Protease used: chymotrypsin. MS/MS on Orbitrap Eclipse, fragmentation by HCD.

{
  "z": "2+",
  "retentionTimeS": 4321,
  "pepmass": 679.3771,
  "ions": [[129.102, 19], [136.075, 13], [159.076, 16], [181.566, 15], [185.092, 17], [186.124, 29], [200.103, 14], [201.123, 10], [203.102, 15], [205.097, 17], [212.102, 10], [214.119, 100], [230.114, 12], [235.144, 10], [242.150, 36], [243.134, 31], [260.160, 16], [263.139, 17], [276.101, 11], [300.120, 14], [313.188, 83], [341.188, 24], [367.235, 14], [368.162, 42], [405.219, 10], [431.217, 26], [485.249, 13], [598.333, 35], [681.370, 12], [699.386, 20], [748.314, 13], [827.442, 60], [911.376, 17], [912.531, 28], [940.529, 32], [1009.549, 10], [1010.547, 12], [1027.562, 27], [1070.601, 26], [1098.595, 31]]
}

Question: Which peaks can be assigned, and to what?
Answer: 313.188 [y3-H2O]; 827.442 [b7]; 242.150 [y2-H2O]; 598.333 [b5]; 940.529 [b8]; 1098.595 [b10]; 243.134 [y2-NH3]; 912.531 [a8]; 1027.562 [b9]; 1070.601 [a10]; 341.188 [b6-H2O++]; 699.386 [b6]; 260.160 [y2]; 485.249 [b4]; 681.370 [b6-H2O]; 1010.547 [b9-H2O iso1]; 1009.549 [b9-H2O]; 405.219 [b7-H2O++]

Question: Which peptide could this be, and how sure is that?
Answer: RVDNITQISAQL
Chance of being right: 0.99

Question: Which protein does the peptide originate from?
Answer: RIMS-binding protein 2 (RIMBP2, O15034), residues 398 to 409.

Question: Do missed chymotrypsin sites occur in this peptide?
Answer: No missed cleavages.

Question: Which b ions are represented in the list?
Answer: b4, b5, b6, b7, b8, b9 and b10.

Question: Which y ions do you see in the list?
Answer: y2.